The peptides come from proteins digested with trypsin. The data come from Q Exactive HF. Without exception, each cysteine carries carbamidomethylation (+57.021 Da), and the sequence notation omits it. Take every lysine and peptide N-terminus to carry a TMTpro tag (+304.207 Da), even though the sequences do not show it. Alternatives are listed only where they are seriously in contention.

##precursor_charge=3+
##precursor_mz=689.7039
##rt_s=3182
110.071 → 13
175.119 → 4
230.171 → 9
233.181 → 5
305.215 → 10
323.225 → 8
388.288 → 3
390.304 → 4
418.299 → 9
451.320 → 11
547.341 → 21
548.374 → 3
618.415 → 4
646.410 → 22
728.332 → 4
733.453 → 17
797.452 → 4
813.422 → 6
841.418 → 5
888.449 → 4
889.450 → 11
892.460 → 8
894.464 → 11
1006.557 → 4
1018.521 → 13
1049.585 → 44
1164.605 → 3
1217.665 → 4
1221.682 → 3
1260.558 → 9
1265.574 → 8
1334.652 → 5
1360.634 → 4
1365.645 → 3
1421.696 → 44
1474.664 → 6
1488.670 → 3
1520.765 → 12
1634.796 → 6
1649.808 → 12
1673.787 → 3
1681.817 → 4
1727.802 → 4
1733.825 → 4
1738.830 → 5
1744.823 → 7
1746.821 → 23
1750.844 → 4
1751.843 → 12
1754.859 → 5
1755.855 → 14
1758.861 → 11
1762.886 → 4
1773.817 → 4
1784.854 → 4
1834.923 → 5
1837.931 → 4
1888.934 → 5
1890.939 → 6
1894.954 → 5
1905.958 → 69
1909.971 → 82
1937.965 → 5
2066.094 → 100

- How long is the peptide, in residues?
  Residues: 12.

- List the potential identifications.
  LEVPCDCRPGQK
P(correct): 0.99
Not ruled out: none found

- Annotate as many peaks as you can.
  whole tag (305.215), a1 (390.304), b1 (418.299), y1 (451.320), b2 (547.341), a3 (618.415), b3 (646.410), y4 (733.453), b6 (1018.521), y6 (1049.585), y7 (1164.605), b8 (1334.652), y9 (1421.696), y10 (1520.765), y11 (1649.808)

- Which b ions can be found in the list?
  b1, b2, b3, b6 and b8.

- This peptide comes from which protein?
  Heparan-sulfate 6-O-sulfotransferase (Hs6st1, D4A6E6), residues 112 to 123.